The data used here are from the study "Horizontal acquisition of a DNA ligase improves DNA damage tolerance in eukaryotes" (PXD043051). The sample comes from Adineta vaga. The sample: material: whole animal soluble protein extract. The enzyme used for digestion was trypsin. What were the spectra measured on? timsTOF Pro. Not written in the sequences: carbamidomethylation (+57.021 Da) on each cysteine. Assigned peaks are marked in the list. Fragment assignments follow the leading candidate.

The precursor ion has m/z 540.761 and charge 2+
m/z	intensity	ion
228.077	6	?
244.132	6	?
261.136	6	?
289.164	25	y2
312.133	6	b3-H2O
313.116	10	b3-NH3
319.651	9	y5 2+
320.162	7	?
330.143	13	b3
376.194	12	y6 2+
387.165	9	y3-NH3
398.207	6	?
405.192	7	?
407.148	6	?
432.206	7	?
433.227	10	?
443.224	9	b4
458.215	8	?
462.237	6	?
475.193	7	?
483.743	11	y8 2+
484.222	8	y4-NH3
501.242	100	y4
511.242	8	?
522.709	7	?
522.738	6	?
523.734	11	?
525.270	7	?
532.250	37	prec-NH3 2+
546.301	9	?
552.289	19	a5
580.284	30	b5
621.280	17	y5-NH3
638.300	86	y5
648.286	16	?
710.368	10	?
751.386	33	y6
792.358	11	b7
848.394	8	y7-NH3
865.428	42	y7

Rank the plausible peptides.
{"NTNIHPDNR": 0.99}